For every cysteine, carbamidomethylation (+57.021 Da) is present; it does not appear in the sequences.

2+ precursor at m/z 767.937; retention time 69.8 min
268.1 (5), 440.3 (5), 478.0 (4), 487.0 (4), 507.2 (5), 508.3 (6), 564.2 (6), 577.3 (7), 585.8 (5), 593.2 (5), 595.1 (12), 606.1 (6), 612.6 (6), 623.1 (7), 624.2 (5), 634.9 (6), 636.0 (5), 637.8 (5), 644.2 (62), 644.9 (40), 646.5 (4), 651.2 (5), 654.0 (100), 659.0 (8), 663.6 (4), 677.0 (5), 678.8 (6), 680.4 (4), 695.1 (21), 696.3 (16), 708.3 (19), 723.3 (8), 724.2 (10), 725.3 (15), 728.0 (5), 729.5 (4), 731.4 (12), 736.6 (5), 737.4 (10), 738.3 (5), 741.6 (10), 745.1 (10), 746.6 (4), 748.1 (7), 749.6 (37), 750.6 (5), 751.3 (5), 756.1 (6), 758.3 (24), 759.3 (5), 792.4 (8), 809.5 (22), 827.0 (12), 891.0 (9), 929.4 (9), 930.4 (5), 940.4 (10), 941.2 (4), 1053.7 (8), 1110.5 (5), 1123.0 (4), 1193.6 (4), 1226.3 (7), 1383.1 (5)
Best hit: VEPVGLMTGSGVVGVK(+6.02) (confidence 0.99)
Backbone bonds with an ion: 9 of 15; Source protein: Multifunctional protein CAD (Cad, B2RQC6); Residues: 1247-1262; Taxon: Mus musculus; Measured neutral mass: 1533.859 Da
Interpreted peaks: 507.2 (y5) | 564.2 (y6) | 651.2 (y7) | 809.5 (y9) | 940.4 (y10) | 1053.7 (y11) | 1110.5 (y12) | 654.0 (y14 2+) | 595.1 (b6) | 1226.3 (b13) | 792.4 (y9-NH3) | 644.9 (y14-H2O 2+) | 577.3 (b6-H2O) | 708.3 (y8 or b7-H2O) | 941.2 (y10 M+1)

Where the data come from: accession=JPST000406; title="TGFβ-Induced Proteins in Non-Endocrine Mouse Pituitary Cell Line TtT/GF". Biological source: Mus musculus. The enzyme used for digestion was trypsin. Spectrometer: LTQ Orbitrap. Low-resolution MS/MS; allow 0.5 m/z on fragment masses.